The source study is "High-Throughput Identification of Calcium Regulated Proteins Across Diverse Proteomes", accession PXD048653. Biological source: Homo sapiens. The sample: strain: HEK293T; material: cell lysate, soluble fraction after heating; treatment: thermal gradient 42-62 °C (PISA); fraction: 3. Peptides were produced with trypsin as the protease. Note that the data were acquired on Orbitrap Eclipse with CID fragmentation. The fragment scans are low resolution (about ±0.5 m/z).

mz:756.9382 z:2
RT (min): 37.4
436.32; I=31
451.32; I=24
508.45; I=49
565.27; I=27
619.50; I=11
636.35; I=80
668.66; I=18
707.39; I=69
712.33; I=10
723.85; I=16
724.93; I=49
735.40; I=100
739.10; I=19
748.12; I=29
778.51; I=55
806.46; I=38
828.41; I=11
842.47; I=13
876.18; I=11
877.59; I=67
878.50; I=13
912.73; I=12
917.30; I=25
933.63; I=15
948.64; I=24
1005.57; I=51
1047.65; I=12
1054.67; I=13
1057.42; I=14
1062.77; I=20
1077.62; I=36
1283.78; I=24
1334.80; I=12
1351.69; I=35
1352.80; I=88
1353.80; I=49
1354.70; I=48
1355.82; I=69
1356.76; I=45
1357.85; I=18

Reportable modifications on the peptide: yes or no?
Yes. Mods: a TMTpro tag on the N-terminus and a TMTpro tag on K9.

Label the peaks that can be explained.
451.32 = y_1 +K(tmtpro), 508.45 = y_2 +G, 707.39 = y_4 +AQ, 778.51 = y_5 +A, 877.59 = y_6 +V, 948.64 = y_7 +A, 1077.62 = y_8 +E, 436.32 = b_1 +(tmtpro)-M, 565.27 = b_2 +E, 735.40 = b_4 +AV, 806.46 = b_5 +A, 1005.57 = b_7 +AQ, 619.50 = y_3-NH3, 636.35 = b_3 or y_3, 748.12 = parent-H2O^2+, 878.50 = y_6 M+1

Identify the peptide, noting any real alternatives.
  (tmtpro)-MEAVAAQGK(tmtpro), probability 99%

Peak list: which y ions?
y1, y2, y4, y5, y6, y7 and y8.

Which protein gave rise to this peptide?
Phosphoglycerate mutase 2 (PGAM2, P15259), residues 243 to 251; it is shared, with other genes numbering 1.